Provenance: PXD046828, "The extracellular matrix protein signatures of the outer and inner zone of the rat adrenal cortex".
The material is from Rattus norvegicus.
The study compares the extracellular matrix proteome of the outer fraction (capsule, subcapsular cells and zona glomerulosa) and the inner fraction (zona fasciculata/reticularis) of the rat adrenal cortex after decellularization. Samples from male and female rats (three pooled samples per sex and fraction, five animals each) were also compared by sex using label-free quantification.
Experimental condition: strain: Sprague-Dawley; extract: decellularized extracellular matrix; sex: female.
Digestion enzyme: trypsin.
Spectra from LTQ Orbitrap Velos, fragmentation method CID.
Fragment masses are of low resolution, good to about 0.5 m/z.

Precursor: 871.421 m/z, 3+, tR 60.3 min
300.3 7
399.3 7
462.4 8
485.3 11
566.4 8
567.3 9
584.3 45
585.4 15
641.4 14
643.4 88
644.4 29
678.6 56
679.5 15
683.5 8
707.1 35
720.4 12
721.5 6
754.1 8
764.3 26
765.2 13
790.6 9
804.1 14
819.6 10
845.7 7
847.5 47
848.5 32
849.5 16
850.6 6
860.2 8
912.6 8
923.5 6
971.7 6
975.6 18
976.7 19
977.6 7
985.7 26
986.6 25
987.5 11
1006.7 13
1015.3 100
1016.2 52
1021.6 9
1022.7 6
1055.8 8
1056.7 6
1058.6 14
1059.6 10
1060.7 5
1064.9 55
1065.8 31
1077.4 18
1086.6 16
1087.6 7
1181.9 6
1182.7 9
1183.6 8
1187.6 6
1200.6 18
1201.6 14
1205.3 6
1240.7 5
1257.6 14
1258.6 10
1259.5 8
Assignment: GQP(+15.99)GEVGPQGYNGPP(+15.99)GLQGFP(+15.99)GLQGR (outside chance, 35%); or none of these (favoured, 65%)
Precursor neutral mass: 2611.241 Da
Interpreted peaks:
m/z 1015.3: y20++
m/z 643.4: y6+
m/z 678.6: y13++
m/z 1064.9: y21++
m/z 847.5: y8+
m/z 584.3: b6+
m/z 707.1: y14++
m/z 848.5: y8+ isotope
m/z 644.4: y6+ isotope
m/z 764.3: y15++
m/z 985.7: b20++
m/z 976.7: b20-H2O++
m/z 975.6: y9+
m/z 1200.6: b12+
m/z 1086.6: b11+
m/z 585.4: b6+ isotope
m/z 1058.6: a11+
m/z 641.4: b7+
m/z 1257.6: b13+
m/z 1201.6: b12+ isotope
m/z 720.4: b8-H2O+
m/z 485.3: b5+
m/z 819.6: b17++
m/z 567.3: b6-NH3+
m/z 790.6: y7+
m/z 754.1: b16-H2O++
m/z 566.4: b6-H2O+
m/z 1087.6: b11+ isotope
m/z 845.7: y16++
m/z 1205.3: y24-H2O++
m/z 721.5: b8-H2O+ isotope
m/z 923.5: b10+